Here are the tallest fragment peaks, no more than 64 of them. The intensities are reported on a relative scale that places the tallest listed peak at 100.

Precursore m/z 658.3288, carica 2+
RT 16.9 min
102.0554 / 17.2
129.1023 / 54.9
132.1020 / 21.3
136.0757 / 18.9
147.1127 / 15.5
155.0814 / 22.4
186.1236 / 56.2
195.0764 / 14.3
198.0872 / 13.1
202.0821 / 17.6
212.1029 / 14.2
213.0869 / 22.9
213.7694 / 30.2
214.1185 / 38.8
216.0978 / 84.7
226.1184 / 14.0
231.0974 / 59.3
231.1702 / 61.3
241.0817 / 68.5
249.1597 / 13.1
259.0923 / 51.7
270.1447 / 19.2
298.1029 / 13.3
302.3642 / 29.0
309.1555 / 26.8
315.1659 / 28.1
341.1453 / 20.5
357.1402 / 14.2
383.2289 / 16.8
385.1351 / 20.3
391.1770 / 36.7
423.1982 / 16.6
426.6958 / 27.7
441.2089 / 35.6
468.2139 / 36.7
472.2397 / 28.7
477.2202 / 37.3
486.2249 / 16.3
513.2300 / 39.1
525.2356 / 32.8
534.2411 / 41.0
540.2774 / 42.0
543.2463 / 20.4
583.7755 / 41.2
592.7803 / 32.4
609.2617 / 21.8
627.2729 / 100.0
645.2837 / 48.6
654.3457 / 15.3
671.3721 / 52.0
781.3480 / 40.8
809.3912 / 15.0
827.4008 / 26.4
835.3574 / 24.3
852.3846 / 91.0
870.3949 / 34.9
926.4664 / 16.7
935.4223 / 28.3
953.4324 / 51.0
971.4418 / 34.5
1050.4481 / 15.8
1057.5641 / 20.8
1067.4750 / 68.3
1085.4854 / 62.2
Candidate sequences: {"EEGSKNPGATNVL": "99%"}
Mods: none
Chemical formula: C54H90N16O22
Matched intensity: 73%
Cleavages seen: 6 of 12
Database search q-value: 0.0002
Source protein: Glycerol-3-phosphate acyltransferase (plsY, Q5ZT09)
Location: 34-46
Protein's organism: Legionella pneumophila
Measured neutral mass: 1314.643 Da
Specificity: one end was not made by the enzyme
Residues the ladder does not order: G3-N6, P7-A9
Interpreted peaks: [(132.1020, "y1"), (231.1702, "y2"), (671.3721, "y7"), (1057.5641, "y11"), (259.0923, "b2"), (645.2837, "b6"), (870.3949, "b9"), (971.4418, "b10"), (486.2249, "b10^2"), (1085.4854, "b11"), (543.2463, "b11^2"), (592.7803, "b12^2"), (654.3457, "y7-NH3"), (241.0817, "b2-H2O"), (298.1029, "b3-H2O"), (385.1351, "b4-H2O"), (513.2300, "b5-H2O"), (627.2729, "b6-H2O"), (781.3480, "b8-H2O"), (391.1770, "b8-H2O^2"), (852.3846, "b9-H2O"), (426.6958, "b9-H2O^2"), (953.4324, "b10-H2O"), (477.2202, "b10-H2O^2"), (1067.4750, "b11-H2O"), (534.2411, "b11-H2O^2"), (583.7755, "b12-H2O^2"), (102.0554, "a1"), (231.0974, "a2"), (155.0814, "internal PG"), (186.1236, "internal NV-CO"), (198.0872, "internal TN-H2O"), (212.1029, "internal NP"), (214.1185, "internal NV"), (216.0978, "internal TN"), (226.1184, "internal PGA"), (315.1659, "internal TNV"), (441.2089, "internal PGATN"), (540.2774, "internal PGATNV")]

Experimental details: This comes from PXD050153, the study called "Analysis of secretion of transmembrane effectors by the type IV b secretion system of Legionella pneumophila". Taxonomy: Legionella pneumophila. Digestion: trypsin. Mass spectrometer Q Exactive, fragmentation HCD.